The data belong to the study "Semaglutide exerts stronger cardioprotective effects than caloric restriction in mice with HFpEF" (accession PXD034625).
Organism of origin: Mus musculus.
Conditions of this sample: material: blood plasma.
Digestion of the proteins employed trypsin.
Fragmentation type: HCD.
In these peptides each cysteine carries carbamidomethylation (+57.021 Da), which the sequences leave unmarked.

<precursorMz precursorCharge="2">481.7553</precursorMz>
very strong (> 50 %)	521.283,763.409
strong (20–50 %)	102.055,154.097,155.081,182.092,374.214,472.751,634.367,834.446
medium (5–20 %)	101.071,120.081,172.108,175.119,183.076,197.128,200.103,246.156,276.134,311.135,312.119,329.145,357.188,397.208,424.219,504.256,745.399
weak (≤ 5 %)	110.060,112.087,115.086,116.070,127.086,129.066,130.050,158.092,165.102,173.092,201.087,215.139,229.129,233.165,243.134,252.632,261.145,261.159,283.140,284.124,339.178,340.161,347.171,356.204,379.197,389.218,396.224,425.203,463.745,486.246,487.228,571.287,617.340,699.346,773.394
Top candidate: QAEIFQAR (prob. 99%)
Modified residues: none
Formula: C42H67N13O13
Mass error: -2.2 ppm
Matched intensity: 83%
Cleavages seen: 7 of 7
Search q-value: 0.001
Protein match: Apolipoprotein E (Apoe, P08226)
Protein positions: 263-270
Species: Mus musculus
Measured neutral mass: 961.496 Da
Peptide ends: one end was not made by the enzyme
Stretches of unproven order: none
Marked peaks: 101.071 is a1, 102.055 is E immonium, 112.087 is R-NH3 immonium, 120.081 is F immonium, 158.092 is y1-NH3, 172.108 is a2, 173.092 is internal-AE-CO, 175.119 is y1, 182.092 is b2-H2O, 183.076 is b2-NH3, 200.103 is b2, 201.087 is internal-AE, 215.139 is internal-EI-CO, 229.129 is y2-NH3, 233.165 is internal-IF-CO, 243.134 is internal-EI, 246.156 is y2, 252.632 is y4-NH3++, 261.145 is y4++, 261.159 is internal-IF, 276.134 is internal-FQ, 311.135 is b3-H2O, 312.119 is b3-NH3, 329.145 is b3, 347.171 is internal-FQA, 356.204 is y3-H2O, 357.188 is y3-NH3, 374.214 is y3, 389.218 is internal-IFQ, 424.219 is b4-H2O, 425.203 is b4-NH3, 472.751 is parent-H2O++, 504.256 is y4-NH3, 521.283 is y4, 571.287 is b5-H2O, 617.340 is y5-NH3, 634.367 is y5, 699.346 is b6-H2O, 745.399 is y6-H2O, 763.409 is y6, 834.446 is y7